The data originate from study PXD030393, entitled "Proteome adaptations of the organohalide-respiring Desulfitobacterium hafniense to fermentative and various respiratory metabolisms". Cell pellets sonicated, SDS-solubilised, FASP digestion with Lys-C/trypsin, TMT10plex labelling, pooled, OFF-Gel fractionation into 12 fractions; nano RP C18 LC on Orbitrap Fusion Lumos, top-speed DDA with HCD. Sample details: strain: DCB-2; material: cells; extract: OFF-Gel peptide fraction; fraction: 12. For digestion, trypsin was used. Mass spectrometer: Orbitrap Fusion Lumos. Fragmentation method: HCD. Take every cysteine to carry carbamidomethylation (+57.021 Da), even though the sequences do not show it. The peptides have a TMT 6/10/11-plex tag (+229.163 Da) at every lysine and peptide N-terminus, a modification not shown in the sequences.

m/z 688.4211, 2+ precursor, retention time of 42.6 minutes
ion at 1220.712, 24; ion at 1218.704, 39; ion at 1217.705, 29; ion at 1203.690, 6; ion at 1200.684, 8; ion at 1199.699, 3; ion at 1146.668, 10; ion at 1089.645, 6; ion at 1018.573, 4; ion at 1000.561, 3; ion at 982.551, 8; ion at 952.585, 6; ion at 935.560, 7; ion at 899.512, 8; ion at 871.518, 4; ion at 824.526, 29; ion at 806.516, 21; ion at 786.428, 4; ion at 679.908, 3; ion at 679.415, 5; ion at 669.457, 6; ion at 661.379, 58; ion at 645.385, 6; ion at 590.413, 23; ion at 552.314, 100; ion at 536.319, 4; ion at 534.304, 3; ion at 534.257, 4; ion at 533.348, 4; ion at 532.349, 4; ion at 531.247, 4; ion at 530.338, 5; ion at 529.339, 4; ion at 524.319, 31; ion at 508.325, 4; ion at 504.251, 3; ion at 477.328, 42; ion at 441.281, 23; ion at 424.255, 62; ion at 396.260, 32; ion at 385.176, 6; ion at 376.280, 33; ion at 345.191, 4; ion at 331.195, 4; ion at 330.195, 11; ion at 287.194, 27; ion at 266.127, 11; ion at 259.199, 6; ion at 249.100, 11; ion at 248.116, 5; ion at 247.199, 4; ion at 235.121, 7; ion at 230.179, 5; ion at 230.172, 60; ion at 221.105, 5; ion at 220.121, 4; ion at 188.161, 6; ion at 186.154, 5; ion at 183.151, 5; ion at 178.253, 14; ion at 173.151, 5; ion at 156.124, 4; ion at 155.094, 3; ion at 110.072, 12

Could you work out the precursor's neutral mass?
1374.828 Da, found by subtracting 1.00728 from the m/z and multiplying the difference by 2.

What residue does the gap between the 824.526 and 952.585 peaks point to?
Gap 128.059: glutamine (Q), residue mass 128.059.

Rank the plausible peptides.
GHQHPLTK
Probability: 0.99

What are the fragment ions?
- 376.280: y1
- 477.328: y2
- 590.413: y3
- 824.526: y5
- 952.585: y6
- 1089.645: y7
- 287.194: b1
- 424.255: b2
- 552.314: b3
- 345.191: b4^2
- 786.428: b5
- 899.512: b6
- 1000.561: b7
- 669.457: y4-H2O
- 806.516: y5-H2O
- 935.560: y6-NH3
- 536.319: y7-H2O^2
- 534.304: b3-H2O
- 982.551: b7-H2O
- 259.199: a1
- 396.260: a2
- 524.319: a3
- 871.518: a6
- 679.415: p-H2O^2
- 679.908: p-NH3^2
- 235.121: HP internal
- 266.127: HQ internal
- 110.072: imm(H)
- 230.172: intact tag